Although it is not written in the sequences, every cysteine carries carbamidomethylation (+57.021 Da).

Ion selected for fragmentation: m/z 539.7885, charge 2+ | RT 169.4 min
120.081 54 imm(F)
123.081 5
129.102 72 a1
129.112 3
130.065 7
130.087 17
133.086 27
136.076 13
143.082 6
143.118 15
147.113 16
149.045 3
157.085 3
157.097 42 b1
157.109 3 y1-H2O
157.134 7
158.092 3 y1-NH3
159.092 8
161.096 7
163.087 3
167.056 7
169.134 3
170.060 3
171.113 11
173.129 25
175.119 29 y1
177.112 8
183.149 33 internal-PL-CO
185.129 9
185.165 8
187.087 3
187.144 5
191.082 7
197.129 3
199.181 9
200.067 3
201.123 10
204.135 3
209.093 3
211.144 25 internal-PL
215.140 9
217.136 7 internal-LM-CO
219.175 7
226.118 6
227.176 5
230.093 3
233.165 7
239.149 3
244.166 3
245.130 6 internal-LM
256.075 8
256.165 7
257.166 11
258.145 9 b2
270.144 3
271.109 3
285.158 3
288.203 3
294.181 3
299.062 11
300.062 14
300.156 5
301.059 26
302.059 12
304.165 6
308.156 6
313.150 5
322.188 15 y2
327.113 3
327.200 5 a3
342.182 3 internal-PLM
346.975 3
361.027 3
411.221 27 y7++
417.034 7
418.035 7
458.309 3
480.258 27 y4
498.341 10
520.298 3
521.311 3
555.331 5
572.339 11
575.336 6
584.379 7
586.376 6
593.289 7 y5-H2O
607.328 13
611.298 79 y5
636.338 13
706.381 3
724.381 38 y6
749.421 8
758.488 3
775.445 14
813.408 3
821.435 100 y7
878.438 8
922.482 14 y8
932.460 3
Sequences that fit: {"(+43.01)-ITPLMSAFR": 0.99}
Chemical formula: C48H79N13O13S | Monoisotopic mass: 1077.5641 Da | Precursor error: -1.5 ppm | Species: Homo sapiens | Measured neutral mass: 1077.562 Da | Order not fixed by the main ion series: S6-A7

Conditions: The sample was prepared from Homo sapiens. Recorded for this sample: run type: fraction series; strain: HEK293; material: cells; dose: 250 µg peptide; fraction: 05. Digestion protease: trypsin. Fragmentation = HCD.